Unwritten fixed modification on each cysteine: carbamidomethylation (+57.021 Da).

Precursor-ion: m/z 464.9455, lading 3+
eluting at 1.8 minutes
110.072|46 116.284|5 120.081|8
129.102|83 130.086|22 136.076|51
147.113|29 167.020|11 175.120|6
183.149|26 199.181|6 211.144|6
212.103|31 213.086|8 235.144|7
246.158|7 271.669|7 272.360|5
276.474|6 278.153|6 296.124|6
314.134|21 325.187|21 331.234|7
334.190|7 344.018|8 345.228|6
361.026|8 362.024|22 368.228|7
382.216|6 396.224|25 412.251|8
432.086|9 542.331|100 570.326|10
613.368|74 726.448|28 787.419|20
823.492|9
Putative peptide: KKPDTPLAPNIAK
How sure: confident
Mods: none
Monoisotopic mass: 1391.8136 Da
Intensity explained: 68%
Bonds covered: 8 of 12
Measured neutral mass: 1391.815 Da
Residues the ladder does not order: P3-D4, P9-N10, I11-A12
Identified fragments: y(5) (542.331) | b(2)^2 (129.102) | y(6) (613.368) | internal PN (212.103) | y(1) (147.113) | y(7) (726.448) | internal PL-CO (183.149) | internal LAPN (396.224) | y(1)-NH3 (130.086) | internal PDT (314.134) | b(6)-H2O^2 (325.187) | b(5) (570.326) | y(8)^2 (412.251) | internal PD (213.086) | b(4)^2 (235.144) | y(5)^2 (271.669) | y(3) (331.234) | b(6)^2 (334.190) | internal PDT-H2O (296.124) | internal PL (211.144) | b(7)-NH3^2 (382.216)

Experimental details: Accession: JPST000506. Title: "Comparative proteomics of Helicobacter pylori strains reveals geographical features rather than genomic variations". The sample: organism: Helicobacter pylori. The proteins had been digested by trypsin.